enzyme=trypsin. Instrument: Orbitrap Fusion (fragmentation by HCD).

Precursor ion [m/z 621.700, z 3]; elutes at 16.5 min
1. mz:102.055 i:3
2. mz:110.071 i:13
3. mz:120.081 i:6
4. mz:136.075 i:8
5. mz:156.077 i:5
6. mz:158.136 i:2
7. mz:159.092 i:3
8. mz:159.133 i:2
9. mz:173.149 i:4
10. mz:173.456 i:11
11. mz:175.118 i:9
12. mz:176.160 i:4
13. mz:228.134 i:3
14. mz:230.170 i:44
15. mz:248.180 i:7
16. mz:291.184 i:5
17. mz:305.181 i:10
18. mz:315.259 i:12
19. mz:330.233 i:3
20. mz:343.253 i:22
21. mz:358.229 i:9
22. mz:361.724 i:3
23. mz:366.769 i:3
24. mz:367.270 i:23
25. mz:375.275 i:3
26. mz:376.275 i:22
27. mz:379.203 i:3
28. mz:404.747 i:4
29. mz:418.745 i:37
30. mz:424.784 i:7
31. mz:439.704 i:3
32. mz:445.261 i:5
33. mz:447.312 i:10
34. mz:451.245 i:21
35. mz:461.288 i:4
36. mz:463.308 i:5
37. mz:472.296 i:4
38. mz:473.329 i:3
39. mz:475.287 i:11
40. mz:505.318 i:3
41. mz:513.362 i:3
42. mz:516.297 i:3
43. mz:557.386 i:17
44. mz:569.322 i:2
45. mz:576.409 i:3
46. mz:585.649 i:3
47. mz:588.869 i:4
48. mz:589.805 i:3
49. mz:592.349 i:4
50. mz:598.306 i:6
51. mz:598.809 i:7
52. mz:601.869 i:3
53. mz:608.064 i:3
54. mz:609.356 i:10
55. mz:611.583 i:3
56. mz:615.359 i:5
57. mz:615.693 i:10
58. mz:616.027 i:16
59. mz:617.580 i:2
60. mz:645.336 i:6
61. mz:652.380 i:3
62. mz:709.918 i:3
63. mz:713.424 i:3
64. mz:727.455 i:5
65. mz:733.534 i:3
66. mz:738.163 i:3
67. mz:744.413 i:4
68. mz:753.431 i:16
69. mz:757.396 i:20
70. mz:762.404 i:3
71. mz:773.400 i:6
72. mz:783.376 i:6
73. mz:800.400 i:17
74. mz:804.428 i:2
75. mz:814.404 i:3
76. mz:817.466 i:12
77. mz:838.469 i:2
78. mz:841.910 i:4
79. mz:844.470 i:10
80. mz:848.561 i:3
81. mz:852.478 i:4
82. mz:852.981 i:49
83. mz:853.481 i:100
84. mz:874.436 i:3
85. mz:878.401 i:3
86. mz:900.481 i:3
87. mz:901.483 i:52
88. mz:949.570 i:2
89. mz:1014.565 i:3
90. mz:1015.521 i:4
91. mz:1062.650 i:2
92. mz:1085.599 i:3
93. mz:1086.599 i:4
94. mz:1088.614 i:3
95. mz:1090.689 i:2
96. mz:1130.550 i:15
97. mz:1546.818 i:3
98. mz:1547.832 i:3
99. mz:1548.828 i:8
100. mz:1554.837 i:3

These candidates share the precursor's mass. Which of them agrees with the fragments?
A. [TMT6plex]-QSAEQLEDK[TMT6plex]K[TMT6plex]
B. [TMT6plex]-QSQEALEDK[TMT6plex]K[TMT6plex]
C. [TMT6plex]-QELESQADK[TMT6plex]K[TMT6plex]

Chosen: A ([TMT6plex]-QSAEQLEDK[TMT6plex]K[TMT6plex]). Count of matched b and y ions: 16 for A, 14 for B and 10 for C.

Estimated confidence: very strong, 99%
Labelled peaks: 230.170: tag ion, 367.270: y2++, 376.275: y1, 753.431: y9++, 616.027: precursor-NH3+++, 1130.550: b8, 615.693: precursor-H2O+++, 358.229: b1, 424.784: y3++, 645.336: b4, 773.400: b5, 445.261: b2, 744.413: b9++, 1015.521: b7, 848.561: y3, 102.055: immonium E, 330.233: a1, 733.534: y2, 516.297: b3, 709.918: y8++, 1090.689: y5